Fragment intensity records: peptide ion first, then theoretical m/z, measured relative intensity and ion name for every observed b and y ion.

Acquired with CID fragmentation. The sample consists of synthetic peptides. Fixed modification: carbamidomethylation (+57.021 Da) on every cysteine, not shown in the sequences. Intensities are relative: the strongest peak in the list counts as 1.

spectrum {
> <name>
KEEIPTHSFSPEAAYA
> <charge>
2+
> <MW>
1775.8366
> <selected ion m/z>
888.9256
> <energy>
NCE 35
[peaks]
253.118 0.01 (y2+)
258.145 0.01 (b2+)
324.155 0.01 (y3+)
387.187 0.01 (b3+)
395.193 0.01 (y4+)
500.271 0.08 (b4+)
524.235 0.01 (y5+)
535.269 0.01 (b9++)
540.243 0.01 (y10++)
578.785 0.01 (b10++)
597.324 0.01 (b5+)
621.288 0.11 (y6+)
627.312 0.02 (b11++)
639.293 0.03 (y12++)
691.833 0.06 (b12++)
695.836 0.02 (y13++)
698.372 0.04 (b6+)
708.320 0.05 (y7+)
727.352 0.16 (b13++)
760.357 0.01 (y14++)
762.870 0.64 (b14++)
824.878 0.08 (y15++)
835.431 0.28 (b7+)
844.402 1.00 (b15++)
855.388 0.04 (y8+)
922.463 0.04 (b8+)
942.420 0.03 (y9+)
1069.531 0.10 (b9+)
1079.479 0.03 (y10+)
1156.563 0.13 (b10+)
1180.527 0.01 (y11+)
1253.616 0.01 (b11+)
1277.580 0.23 (y12+)
1382.659 0.03 (b12+)
1390.664 0.02 (y13+)
1453.696 0.02 (b13+)
1519.706 0.02 (y14+)
1524.733 0.03 (b14+)
1648.749 0.01 (y15+)
}

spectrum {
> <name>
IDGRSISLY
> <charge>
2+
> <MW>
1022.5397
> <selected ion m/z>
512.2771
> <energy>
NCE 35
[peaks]
182.081 0.33 (y1+)
229.118 0.06 (b2+)
286.140 0.01 (b3+)
295.165 0.16 (y2+)
321.682 0.01 (b6++)
365.198 0.07 (b7++)
382.197 0.09 (y3+)
421.740 0.25 (b8++)
442.241 0.03 (b4+)
455.735 0.01 (y8++)
495.281 0.01 (y4+)
529.273 0.02 (b5+)
582.313 0.01 (y5+)
642.357 0.35 (b6+)
729.389 0.47 (b7+)
738.414 0.01 (y6+)
795.436 0.22 (y7+)
842.473 1.00 (b8+)
910.463 0.09 (y8+)
}

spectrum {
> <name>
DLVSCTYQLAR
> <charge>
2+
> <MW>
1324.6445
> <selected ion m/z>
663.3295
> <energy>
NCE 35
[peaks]
229.118 0.18 (b2+)
246.156 0.09 (y2+)
328.187 0.19 (b3+)
359.240 0.13 (y3+)
376.208 0.01 (y6++)
415.219 0.07 (b4+)
456.224 0.04 (y7++)
487.299 0.15 (y4+)
499.740 0.05 (y8++)
549.274 0.41 (y9++)
575.249 0.05 (b5+)
605.816 0.01 (y10++)
650.362 0.13 (y5+)
676.297 0.02 (b6+)
751.410 0.17 (y6+)
839.360 0.06 (b7+)
911.440 0.22 (y7+)
967.419 0.08 (b8+)
998.472 1.00 (y8+)
1080.503 0.13 (b9+)
1097.541 0.11 (y9+)
1151.540 0.14 (b10+)
}

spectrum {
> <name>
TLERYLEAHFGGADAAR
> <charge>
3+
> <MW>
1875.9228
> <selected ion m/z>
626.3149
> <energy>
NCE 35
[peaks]
175.119 0.01 (y1+)
215.139 0.01 (b2+)
246.156 0.01 (y2+)
252.132 0.01 (y5++)
309.154 0.01 (y7++)
317.193 0.17 (y3+)
332.177 0.01 (b5++)
344.182 0.01 (b3+)
382.688 0.02 (y8++)
388.719 0.02 (b6++)
432.220 0.05 (y4+)
451.217 0.15 (y9++)
453.240 0.02 (b7++)
486.736 0.32 (y10++)
488.759 0.03 (b8++)
500.283 0.03 (b4+)
503.257 0.04 (y5+)
551.257 0.05 (y11++)
557.288 0.63 (b9++)
560.279 0.15 (y6+)
607.799 0.08 (y12++)
617.300 1.00 (y7+)
630.822 0.01 (b10++)
659.333 0.14 (b11++)
663.346 0.04 (b5+)
687.844 0.06 (b12++)
689.331 0.05 (y13++)
723.362 0.07 (b13++)
764.369 0.70 (y8+)
767.381 0.04 (y14++)
776.430 0.07 (b6+)
780.876 0.36 (b14++)
816.394 0.08 (b15++)
831.903 0.05 (y15++)
851.913 0.04 (b16++)
888.445 0.02 (y16++)
901.427 0.04 (y9+)
905.473 0.34 (b7+)
972.465 0.01 (y10+)
976.510 0.43 (b8+)
1101.507 0.01 (y11+)
1113.569 0.04 (b9+)
1214.591 0.01 (y12+)
}

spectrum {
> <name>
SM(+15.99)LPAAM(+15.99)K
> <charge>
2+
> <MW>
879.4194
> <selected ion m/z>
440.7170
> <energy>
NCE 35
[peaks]
147.113 0.02 (y1+)
235.075 0.42 (b2+)
267.141 0.01 (y5++)
294.148 0.03 (y2+)
323.683 0.01 (y6++)
348.159 0.51 (b3+)
365.185 0.03 (y3+)
397.201 0.03 (y7++)
436.222 0.01 (y4+)
516.249 0.03 (b5+)
533.275 1.00 (y5+)
587.286 0.02 (b6+)
646.359 0.75 (y6+)
734.321 0.04 (b7+)
793.395 0.01 (y7+)
}

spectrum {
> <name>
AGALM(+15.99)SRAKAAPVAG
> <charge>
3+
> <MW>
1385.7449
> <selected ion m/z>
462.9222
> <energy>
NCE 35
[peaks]
147.076 0.09 (y2+)
200.103 0.01 (b3+)
246.145 0.01 (y3+)
307.187 0.01 (y7++)
313.187 0.01 (b4+)
343.198 0.02 (y4+)
352.181 0.02 (b7++)
414.235 0.15 (y5+)
485.272 0.01 (y6+)
487.266 0.01 (b10++)
522.785 0.03 (b11++)
537.790 0.01 (y11++)
547.254 0.01 (b6+)
571.311 0.02 (b12++)
594.332 0.04 (y12++)
613.367 0.01 (y7+)
620.845 1.00 (b13++)
629.850 0.08 (y13++)
656.364 0.41 (b14++)
658.361 0.05 (y14++)
684.404 0.01 (y8+)
703.356 0.01 (b7+)
774.393 0.01 (b8+)
840.505 0.01 (y9+)
902.488 0.01 (b9+)
973.525 0.01 (b10+)
1044.562 0.01 (b11+)
}

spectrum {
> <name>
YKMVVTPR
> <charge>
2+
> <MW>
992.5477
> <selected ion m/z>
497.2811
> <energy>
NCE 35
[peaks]
175.119 0.01 (y1+)
261.641 0.01 (b4++)
272.172 0.03 (y2+)
286.182 0.01 (y5++)
292.166 0.33 (b2+)
311.175 0.01 (b5++)
351.702 0.01 (y6++)
373.219 0.12 (y3+)
410.225 0.01 (b7++)
415.749 0.12 (y7++)
423.206 0.16 (b3+)
472.288 0.27 (y4+)
522.274 0.11 (b4+)
571.356 0.37 (y5+)
621.343 0.08 (b5+)
702.397 1.00 (y6+)
722.391 0.02 (b6+)
819.443 0.01 (b7+)
830.492 0.01 (y7+)
}

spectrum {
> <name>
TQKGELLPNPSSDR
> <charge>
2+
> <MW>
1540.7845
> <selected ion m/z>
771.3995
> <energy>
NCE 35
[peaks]
230.114 0.06 (b2+)
290.146 0.02 (y2+)
358.208 0.07 (b3+)
377.178 0.12 (y3+)
415.230 0.06 (b4+)
434.250 0.03 (b8++)
443.225 0.05 (y8++)
464.210 0.04 (y4+)
491.272 0.03 (b9++)
544.273 0.32 (b5+)
561.263 0.46 (y5+)
564.288 0.03 (y10++)
583.314 0.06 (b11++)
592.799 0.07 (y11++)
656.846 0.94 (y12++)
657.357 1.00 (b6+)
675.306 0.14 (y6+)
684.344 0.07 (b13++)
720.876 0.10 (y13++)
867.493 0.06 (b8+)
885.442 0.87 (y8+)
981.536 0.15 (b9+)
998.527 0.44 (y9+)
1078.589 0.01 (b10+)
1127.569 0.11 (y10+)
1165.621 0.02 (b11+)
1184.591 0.85 (y11+)
1252.653 0.02 (b12+)
1312.686 0.20 (y12+)
1367.680 0.16 (b13+)
}

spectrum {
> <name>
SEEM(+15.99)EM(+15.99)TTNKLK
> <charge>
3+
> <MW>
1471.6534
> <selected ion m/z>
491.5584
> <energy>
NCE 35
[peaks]
147.113 0.01 (y1+)
217.082 0.12 (b2+)
251.671 0.01 (y4++)
260.197 0.01 (y2+)
302.195 0.01 (y5++)
346.124 0.01 (b3+)
352.719 0.01 (y6++)
388.292 0.01 (y3+)
426.236 0.03 (y7++)
502.335 0.01 (y4+)
564.275 0.10 (y9++)
603.382 0.01 (y5+)
607.239 0.01 (b10++)
622.202 0.01 (b5+)
628.797 1.00 (y10++)
663.781 0.01 (b11++)
693.318 0.07 (y11++)
704.430 0.01 (y6+)
769.238 0.01 (b6+)
851.466 0.01 (y7+)
870.286 0.01 (b7+)
980.508 0.01 (y8+)
}

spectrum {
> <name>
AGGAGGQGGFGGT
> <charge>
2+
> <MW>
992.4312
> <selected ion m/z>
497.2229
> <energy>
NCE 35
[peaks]
177.087 0.08 (y2+)
186.087 0.17 (b3+)
234.108 0.11 (y3+)
257.124 0.46 (b4+)
314.146 0.23 (b5+)
371.167 0.29 (b6+)
381.177 0.37 (y4+)
438.198 0.60 (y5+)
556.247 0.27 (b8+)
613.269 0.31 (b9+)
623.278 0.30 (y7+)
680.300 0.32 (y8+)
737.321 0.75 (y9+)
760.337 1.00 (b10+)
808.358 0.09 (y10+)
817.359 0.45 (b11+)
865.380 0.03 (y11+)
874.380 0.77 (b12+)
922.401 0.01 (y12+)
}

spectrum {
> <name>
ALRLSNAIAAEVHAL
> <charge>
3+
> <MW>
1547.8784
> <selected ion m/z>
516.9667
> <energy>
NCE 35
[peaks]
171.118 0.01 (b3++)
185.128 0.01 (b2+)
203.139 0.01 (y2+)
220.137 0.01 (y4++)
271.176 0.01 (b5++)
320.177 0.04 (y6++)
328.198 0.01 (b6++)
340.198 0.04 (y3+)
341.230 0.02 (b3+)
355.695 0.28 (y7++)
363.716 0.21 (b7++)
412.237 0.18 (y8++)
420.259 0.50 (b8++)
439.266 0.20 (y4+)
447.756 0.03 (y9++)
454.314 0.02 (b4+)
455.777 0.39 (b9++)
491.296 0.19 (b10++)
541.346 0.02 (b5+)
548.293 0.01 (y11++)
555.817 0.23 (b11++)
568.309 0.23 (y5+)
605.351 0.07 (b12++)
639.346 0.44 (y6+)
655.389 0.03 (b6+)
673.881 0.14 (b13++)
682.886 0.02 (y13++)
709.399 0.11 (b14++)
710.383 1.00 (y7+)
726.426 0.34 (b7+)
739.428 0.01 (y14++)
823.467 0.04 (y8+)
839.510 0.13 (b8+)
894.504 0.01 (y9+)
910.547 0.02 (b9+)
981.584 0.01 (b10+)
1110.627 0.01 (b11+)
}